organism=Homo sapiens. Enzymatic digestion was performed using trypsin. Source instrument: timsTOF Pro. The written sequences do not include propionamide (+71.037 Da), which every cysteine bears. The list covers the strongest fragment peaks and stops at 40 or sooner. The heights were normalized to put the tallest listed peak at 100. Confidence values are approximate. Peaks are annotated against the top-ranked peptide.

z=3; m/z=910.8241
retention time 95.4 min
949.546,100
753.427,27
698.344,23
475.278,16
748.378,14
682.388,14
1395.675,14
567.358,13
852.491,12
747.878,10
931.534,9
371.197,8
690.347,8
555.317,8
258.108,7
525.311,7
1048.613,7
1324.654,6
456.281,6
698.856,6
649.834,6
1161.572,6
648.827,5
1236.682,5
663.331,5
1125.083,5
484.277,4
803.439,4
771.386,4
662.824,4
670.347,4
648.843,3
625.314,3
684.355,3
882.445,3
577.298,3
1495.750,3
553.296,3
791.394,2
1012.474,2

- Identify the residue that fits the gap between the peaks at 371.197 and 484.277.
  It works out to 113.080, which fits leucine or isoleucine (L/I) (residue mass 113.084).

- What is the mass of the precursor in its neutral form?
  Mass (neutral) 2729.450 Da, computed as (m/z − 1.00728) × 3.

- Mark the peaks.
  y5	567.36
y6	682.39
y7	753.43
y8	852.49
y9	949.55
y9(2+)	475.28
y10	1048.61
y12	1236.68
b3	258.11
b4	371.20
b5	484.28
b6	555.32
b7	670.35
b8	771.39
b11	1161.57
b12	1324.65
b12(2+)	662.82
b13	1395.68
b13(2+)	698.34
b14(2+)	747.88
b15(2+)	791.39
y9-H2O	931.53
b17-H2O(2+)	882.45
a5	456.28
int(PVADGL)	553.30
b12(2+) iso1	663.33
b14(2+) iso1	748.38

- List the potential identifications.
  GAEILADTFKDYAVSTVPVADGLHLK
Chance of being right: 0.99
Other possibilities: none

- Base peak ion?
  m/z 949.546 is y9: the last 9 residues (PVADGLHLK), charge 1+.